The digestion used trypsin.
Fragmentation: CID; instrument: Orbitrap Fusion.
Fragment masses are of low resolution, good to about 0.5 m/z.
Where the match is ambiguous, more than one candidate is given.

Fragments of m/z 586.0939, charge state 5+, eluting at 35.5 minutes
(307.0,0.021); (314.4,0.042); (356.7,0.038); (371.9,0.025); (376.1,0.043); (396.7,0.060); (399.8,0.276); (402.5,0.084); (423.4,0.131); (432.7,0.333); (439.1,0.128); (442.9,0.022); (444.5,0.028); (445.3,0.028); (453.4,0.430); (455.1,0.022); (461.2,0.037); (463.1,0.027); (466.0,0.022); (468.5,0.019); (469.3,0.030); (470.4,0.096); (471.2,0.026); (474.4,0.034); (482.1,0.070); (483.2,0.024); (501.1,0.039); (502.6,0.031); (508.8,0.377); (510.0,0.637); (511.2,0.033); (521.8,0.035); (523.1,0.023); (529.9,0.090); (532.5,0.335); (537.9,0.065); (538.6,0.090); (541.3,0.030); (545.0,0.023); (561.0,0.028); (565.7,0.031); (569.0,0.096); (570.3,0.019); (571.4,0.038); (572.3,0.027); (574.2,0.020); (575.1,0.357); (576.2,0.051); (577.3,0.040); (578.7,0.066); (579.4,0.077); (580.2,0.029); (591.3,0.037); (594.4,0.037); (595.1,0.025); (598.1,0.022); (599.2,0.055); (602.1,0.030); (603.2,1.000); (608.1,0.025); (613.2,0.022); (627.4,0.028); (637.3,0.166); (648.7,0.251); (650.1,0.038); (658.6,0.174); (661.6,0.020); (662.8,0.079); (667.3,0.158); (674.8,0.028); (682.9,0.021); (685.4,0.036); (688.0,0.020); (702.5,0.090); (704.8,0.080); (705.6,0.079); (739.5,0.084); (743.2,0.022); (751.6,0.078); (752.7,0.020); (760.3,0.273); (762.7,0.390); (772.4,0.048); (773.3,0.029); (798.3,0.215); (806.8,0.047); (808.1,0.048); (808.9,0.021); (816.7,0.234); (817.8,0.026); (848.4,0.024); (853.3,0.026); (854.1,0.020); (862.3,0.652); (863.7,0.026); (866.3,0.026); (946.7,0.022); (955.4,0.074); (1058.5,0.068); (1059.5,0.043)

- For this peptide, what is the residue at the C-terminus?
  The residue is lysine (K).

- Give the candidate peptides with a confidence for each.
  (tmt)-DHMVTMHDVLDAQWLYDNHK(tmt), 0.99

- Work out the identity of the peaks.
  - y5^2, 453.4
- b10^3, 470.4
- b11^3, 508.8
- y6^2, 510.0
- b12^3, 532.5
- b13^3, 575.1
- y7^2, 603.2
- b3, 613.2
- y3, 627.4
- b14^3, 637.3
- b9^2, 648.7
- y9^2, 702.5
- b10^2, 704.8
- y16^3, 739.5
- y10^2, 760.3
- b11^2, 762.7
- b12^2, 798.3
- y11^2, 816.7
- b13^2, 862.3

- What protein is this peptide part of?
  H/ACA ribonucleoprotein complex subunit DKC1 (DKC1, O60832), residues 258 to 277.

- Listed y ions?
  y3, y5, y6, y7, y9, y10, y11 and y16.

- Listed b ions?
  b3, b9, b10, b11, b12, b13 and b14.